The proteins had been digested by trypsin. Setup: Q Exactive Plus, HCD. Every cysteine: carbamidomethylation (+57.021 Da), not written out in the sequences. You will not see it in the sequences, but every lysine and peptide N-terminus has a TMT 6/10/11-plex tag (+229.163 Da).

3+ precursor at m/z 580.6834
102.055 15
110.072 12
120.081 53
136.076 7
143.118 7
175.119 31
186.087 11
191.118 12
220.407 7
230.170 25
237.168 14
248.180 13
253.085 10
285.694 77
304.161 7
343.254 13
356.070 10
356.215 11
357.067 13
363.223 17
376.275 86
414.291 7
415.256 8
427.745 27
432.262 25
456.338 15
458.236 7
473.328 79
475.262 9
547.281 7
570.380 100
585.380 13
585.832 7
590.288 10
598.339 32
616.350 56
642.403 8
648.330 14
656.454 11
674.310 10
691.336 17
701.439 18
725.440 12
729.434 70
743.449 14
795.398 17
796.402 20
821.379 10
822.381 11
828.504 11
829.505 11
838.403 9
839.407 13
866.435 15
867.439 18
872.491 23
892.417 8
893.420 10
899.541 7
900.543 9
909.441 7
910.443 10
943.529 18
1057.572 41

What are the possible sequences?
1. IIEGTEANIPPK 0.99

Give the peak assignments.
* 570.38 = y3
* 376.28 = y1
* 473.33 = y2
* 285.69 = y3 2+
* 1057.57 = b8
* 230.17 = cleaved tag
* 872.49 = b6
* 943.53 = b7
* 102.06 = immonium E
* 456.34 = b2
* 237.17 = y2 2+
* 743.45 = b5
* 585.38 = b3
* 343.25 = b1
* 725.44 = b5-H2O
* 642.40 = b4

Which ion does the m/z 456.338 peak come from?
The peak at m/z 456.338 is the ion b2, which here means the first 2 residues (II), charge 1+.